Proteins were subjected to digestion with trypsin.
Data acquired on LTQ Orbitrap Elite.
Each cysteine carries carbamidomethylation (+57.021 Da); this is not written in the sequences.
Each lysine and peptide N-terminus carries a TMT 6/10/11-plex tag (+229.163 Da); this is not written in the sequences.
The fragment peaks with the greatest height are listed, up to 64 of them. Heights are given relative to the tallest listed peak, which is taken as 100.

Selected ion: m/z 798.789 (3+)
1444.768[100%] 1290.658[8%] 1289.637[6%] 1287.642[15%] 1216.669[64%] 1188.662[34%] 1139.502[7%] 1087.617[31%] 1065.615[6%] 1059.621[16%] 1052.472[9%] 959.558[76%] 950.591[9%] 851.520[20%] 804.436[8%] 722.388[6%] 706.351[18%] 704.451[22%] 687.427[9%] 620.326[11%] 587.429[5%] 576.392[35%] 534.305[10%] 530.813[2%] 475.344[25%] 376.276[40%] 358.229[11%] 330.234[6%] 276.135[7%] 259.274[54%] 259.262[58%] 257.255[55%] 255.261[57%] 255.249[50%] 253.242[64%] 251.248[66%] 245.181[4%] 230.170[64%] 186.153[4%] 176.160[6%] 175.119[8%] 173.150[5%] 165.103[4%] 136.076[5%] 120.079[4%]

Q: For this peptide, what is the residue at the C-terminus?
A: Lysine [K].

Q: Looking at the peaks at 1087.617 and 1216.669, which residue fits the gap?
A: The difference is 129.052, which corresponds to glutamate (E), residue mass 129.043.

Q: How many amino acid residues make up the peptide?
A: 14 residues long.

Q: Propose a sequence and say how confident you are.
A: KEQDQEIDVFQTVK - 99%

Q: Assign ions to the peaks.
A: 376.276 is y1+ +K; 475.344 is y2+ +V; 576.392 is y3+ +T; 704.451 is y4+ +Q; 851.520 is y5+ +F; 950.591 is y6+ +V; 1065.615 is y7+ +D; 587.429 is b1+ +K; 959.558 is b4+ +EQD; 1087.617 is b5+ +Q; 1216.669 is b6+ +E; 1444.768 is b8+ +ID; 687.427 is y4-NH3+; 1059.621 is a5+; 1188.662 is a6+; 120.079 is immonium F; 230.170 is intact tag

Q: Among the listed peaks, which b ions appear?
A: b1, b4, b5, b6 and b8.

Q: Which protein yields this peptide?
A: protein-tyrosine-phosphatase (MGAL_10B063525, A0A8B6HSU3), residues 996 to 1009.